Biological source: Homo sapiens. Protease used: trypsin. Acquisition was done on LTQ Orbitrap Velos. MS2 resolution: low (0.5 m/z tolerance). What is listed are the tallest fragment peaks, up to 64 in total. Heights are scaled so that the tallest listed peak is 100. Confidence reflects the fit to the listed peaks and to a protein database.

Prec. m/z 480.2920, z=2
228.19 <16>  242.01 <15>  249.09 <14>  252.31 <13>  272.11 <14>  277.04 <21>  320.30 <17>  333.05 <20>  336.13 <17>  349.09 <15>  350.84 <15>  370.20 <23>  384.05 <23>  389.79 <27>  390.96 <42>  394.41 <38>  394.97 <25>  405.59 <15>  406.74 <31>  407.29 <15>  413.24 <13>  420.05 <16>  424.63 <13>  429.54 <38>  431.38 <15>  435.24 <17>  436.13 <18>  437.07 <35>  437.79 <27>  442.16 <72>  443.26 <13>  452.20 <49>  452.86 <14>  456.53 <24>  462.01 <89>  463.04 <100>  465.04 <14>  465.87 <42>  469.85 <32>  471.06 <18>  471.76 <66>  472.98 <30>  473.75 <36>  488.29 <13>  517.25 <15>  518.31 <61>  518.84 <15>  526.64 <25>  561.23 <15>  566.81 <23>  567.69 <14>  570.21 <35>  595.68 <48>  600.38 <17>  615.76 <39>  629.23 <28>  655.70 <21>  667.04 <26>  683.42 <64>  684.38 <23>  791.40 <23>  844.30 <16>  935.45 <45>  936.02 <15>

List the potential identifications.
1. IYLQPGRL (0.90)

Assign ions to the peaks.
442.16 → y4
570.21 → y5
683.42 → y6
277.04 → b2
518.31 → b4
249.09 → a2
443.26 → y4 13C
684.38 → y6 13C

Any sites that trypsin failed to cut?
1, on the C-terminal side of R7.